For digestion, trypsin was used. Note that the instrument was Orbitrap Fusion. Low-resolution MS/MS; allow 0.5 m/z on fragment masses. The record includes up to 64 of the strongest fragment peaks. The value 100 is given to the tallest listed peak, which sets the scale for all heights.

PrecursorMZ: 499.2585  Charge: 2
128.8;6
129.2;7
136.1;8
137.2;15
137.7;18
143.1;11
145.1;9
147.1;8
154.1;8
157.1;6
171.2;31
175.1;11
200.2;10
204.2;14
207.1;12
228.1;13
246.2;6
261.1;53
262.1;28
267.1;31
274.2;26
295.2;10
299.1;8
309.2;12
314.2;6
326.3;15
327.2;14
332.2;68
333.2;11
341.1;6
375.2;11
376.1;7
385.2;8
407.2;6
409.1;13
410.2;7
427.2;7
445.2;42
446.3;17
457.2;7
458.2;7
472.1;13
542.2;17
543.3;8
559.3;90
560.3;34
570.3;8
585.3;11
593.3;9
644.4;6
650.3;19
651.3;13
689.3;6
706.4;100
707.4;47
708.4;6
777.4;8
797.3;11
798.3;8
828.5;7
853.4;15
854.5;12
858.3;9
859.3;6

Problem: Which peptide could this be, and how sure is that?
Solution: GSFFNLAGGK - 99%

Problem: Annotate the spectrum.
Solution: 145.1: b2 | 147.1: y1 | 204.2: y2 | 261.1: y3 | 314.2: y4-H2O | 332.2: y4 | 445.2: y5 | 446.3: y5+i | 542.2: y6-NH3 | 543.3: y6-NH3+i | 559.3: y6 | 560.3: y6+i | 689.3: y7-NH3 | 706.4: y7 | 707.4: y7+i | 777.4: b8-NH3 | 853.4: y8

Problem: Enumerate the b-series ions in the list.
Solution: b2.